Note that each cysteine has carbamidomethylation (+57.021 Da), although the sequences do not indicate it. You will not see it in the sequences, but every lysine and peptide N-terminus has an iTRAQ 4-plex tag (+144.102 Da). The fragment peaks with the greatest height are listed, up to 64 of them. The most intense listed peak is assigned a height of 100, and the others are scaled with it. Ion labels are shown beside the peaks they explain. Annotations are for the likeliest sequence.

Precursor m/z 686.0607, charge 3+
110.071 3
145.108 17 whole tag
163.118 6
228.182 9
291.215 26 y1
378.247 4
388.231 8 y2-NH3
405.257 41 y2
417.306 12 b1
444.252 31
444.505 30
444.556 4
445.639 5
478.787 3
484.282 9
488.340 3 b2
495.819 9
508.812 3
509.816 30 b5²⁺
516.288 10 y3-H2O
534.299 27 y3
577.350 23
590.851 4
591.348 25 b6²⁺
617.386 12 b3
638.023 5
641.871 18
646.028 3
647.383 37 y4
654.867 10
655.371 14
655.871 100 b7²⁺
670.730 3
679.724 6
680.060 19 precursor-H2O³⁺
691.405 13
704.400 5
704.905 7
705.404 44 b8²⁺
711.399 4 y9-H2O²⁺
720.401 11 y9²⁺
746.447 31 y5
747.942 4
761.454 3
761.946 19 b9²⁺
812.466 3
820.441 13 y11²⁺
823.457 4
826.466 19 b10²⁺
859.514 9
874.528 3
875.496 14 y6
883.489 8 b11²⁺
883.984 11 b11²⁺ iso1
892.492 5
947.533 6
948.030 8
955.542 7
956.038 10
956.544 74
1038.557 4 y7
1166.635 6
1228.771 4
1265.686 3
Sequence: KAEEKYEVLENK
Reliability: 0.98
Other possibilities: none found
PTMs: only the fixed ones; Theoretical neutral mass: 2055.1699 Da; Share of listed intensity explained: 59%; Neutral mass: 2055.160 Da

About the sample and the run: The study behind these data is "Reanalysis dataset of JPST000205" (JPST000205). The sample originates from Homo sapiens. iTRAQ 4-plex labelled peptides from HCT116 clones, SCX fractionation, reversed-phase LC-MS/MS on LTQ Orbitrap Velos with HCD (and CID) fragmentation. Experimental condition: strain: HCT116; material: cells; health: colorectal cancer; itraq mix: metastatic clone (116, 117) vs non-metastatic parent clone (114, 115). The digesting enzyme was trypsin. The instrument was LTQ Orbitrap Velos.